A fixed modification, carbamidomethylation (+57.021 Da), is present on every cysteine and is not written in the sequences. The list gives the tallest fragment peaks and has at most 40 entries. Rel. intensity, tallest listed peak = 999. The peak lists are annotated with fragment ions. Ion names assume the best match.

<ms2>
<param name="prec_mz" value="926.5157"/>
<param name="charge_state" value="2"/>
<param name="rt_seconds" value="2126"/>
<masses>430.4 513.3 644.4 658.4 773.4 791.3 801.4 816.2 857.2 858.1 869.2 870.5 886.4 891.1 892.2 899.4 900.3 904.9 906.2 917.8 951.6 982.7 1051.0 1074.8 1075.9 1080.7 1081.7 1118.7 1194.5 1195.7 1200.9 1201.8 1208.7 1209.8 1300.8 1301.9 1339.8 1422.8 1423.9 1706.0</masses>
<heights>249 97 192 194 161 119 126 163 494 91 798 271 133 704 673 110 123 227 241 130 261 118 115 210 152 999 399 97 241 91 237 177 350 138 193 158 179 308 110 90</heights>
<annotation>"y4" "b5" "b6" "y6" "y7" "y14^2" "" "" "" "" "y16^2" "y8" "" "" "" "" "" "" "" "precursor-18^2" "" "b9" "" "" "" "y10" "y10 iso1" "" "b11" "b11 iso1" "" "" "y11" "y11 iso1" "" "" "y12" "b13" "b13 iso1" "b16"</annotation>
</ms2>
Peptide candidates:
* DGVQLMKPIPDLDGLLK, 99%
PTMs: none
Theoretical neutral mass: 1851.0176 Da
Precursor error: -0.4 ppm
Bond coverage: 10 of 16
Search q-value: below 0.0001
Precursor neutral mass: 1851.017 Da
Order not fixed by the main ion series: G2-V3, Q4-L5, P8-I9, L12-D13, G14-L16

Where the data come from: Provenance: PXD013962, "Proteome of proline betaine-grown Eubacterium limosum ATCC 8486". Sample species: Eubacterium limosum. Sample details: strain: ATCC 8486; material: cells; medium: defined medium with 50 mM proline betaine; treatment: growth substrate proline betaine. The digestion used trypsin. These spectra were measured on Orbitrap Fusion. Expect fragment mass errors of up to 0.5 m/z.